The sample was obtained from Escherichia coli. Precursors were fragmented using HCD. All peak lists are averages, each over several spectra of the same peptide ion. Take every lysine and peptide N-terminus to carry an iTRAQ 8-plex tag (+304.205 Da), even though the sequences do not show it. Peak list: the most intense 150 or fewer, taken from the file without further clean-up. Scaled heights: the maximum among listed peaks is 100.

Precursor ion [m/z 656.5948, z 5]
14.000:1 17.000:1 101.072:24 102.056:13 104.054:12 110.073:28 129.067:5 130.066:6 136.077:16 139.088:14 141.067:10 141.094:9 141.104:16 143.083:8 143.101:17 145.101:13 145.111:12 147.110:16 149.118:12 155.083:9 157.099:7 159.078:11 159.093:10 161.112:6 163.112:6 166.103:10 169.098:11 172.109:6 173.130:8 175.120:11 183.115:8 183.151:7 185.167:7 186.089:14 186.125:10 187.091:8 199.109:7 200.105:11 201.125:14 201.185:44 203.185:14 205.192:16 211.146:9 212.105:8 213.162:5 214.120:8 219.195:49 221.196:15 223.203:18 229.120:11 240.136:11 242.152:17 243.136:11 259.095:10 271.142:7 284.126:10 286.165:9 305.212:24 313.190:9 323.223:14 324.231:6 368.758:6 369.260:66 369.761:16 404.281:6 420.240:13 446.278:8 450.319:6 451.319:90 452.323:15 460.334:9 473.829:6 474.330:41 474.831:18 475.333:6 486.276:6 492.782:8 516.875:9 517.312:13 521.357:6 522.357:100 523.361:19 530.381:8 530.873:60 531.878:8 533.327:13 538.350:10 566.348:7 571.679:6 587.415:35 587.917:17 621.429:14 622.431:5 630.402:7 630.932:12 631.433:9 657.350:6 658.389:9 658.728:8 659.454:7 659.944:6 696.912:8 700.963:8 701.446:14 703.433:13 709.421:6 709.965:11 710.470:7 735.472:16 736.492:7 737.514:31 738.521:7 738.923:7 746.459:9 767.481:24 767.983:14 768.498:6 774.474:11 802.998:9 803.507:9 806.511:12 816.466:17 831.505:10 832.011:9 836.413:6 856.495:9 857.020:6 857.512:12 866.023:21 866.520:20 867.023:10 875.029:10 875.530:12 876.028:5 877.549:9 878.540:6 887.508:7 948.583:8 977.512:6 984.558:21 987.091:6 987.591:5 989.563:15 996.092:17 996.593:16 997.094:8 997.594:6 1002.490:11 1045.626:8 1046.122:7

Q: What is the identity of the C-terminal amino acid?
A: Lysine (K)

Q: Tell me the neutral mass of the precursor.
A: It comes to 3277.938 Da, via (m/z − 1.00728) × 5.

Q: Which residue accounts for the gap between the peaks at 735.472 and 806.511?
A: Difference 71.039, in line with alanine (A) (residue mass 71.037).

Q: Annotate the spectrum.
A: 101.072 is imm Q; 102.056 is imm E; 214.120 is int AAA; 271.142 is int QAA; 305.212 is tag ion; 313.190 is int IQA; 324.231 is int PLI; 369.260 is b1^2; 369.761 is b1^2 M+1; 451.319 is y1; 452.323 is y1 M+1; 474.330 is b3^2; 474.831 is b3^2 M+1; 475.333 is b3^2 M+2; 522.357 is y2; 523.361 is y2 M+1; 530.873 is b4^2; 587.415 is b5^2; 587.917 is b5^2 M+1; 621.429 is y3; 622.431 is y3 M+1; 630.932 is b6^2; 631.433 is b6^2 M+1; 659.454 is b7^2; 700.963 is b8-H2O^2; 701.446 is b8-NH3^2; 709.421 is y11^2; 709.965 is b8^2; 710.470 is b8^2 M+1; 735.472 is y4; 737.514 is b1; 738.521 is b1 M+1; 767.481 is b9^2; 767.983 is b9^2 M+1; 802.998 is b10^2; 803.507 is b10^2 M+1; 806.511 is y5; 831.505 is b11^2; 832.011 is b11^2 M+1; 866.023 is b12-H2O^2; 866.520 is b12-H2O^2 M+1; 867.023 is b12-H2O^2 M+2; 875.029 is b12^2; 875.530 is b12^2 M+1; 876.028 is b12^2 M+2; 877.549 is y6; 878.540 is y6 M+1; 948.583 is y7; 987.091 is b14-H2O^2; 987.591 is b14-H2O^2 M+1; 996.092 is b14^2; 996.593 is b14^2 M+1; 997.094 is b14^2 M+2; 997.594 is b14^2 M+3; 1045.626 is b15^2; 1046.122 is b15^2 M+1

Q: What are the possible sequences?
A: KPLIISGTN[+0.9840]AGSLEVIQAAANVAK [confident]

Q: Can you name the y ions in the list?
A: y1, y2, y3, y4, y5, y6, y7 and y11.

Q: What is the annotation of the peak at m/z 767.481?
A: m/z 767.481, ion b9^2, the first 9 residues (KPLIISGTN), charge 2+.